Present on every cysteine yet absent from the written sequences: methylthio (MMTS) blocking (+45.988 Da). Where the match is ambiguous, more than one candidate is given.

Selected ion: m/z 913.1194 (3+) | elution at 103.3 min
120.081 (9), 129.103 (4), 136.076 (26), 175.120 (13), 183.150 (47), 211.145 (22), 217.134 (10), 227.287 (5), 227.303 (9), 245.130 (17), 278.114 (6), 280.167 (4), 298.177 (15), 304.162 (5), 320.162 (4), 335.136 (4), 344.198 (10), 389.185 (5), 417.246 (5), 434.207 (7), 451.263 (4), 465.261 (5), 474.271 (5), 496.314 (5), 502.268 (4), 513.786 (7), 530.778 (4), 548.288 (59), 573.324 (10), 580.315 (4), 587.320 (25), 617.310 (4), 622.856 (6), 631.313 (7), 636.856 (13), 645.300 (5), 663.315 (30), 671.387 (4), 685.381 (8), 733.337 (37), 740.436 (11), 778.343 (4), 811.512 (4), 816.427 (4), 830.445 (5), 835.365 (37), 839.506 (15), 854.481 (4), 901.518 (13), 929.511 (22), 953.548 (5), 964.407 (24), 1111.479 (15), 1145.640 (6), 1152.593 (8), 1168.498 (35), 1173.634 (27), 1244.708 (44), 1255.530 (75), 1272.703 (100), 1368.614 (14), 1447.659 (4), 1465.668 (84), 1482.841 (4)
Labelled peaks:
175.120 → y1
304.162 → y2
417.246 → y3
548.288 → y4
389.185 → y6(2+)
1152.593 → y20(2+)
320.162 → b3
434.207 → b4
645.300 → y5-17
1447.659 → y13-17
129.103 → a2
120.081 → Imm-F
136.076 → Imm-Y
Top candidate: VGYNPDK(carb)IPFVPISGFEGDNMIER (0.25)

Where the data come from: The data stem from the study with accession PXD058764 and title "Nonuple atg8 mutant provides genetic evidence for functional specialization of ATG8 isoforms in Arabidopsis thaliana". Derived from Arabidopsis thaliana. Sample conditions: strain: Col-0; material: seedlings, 7-day-old; extract: streptavidin pull-down of biotinylated proteins, on-bead trypsin digest. The protease used was trypsin. These are HCD spectra acquired on Orbitrap Exploris 480.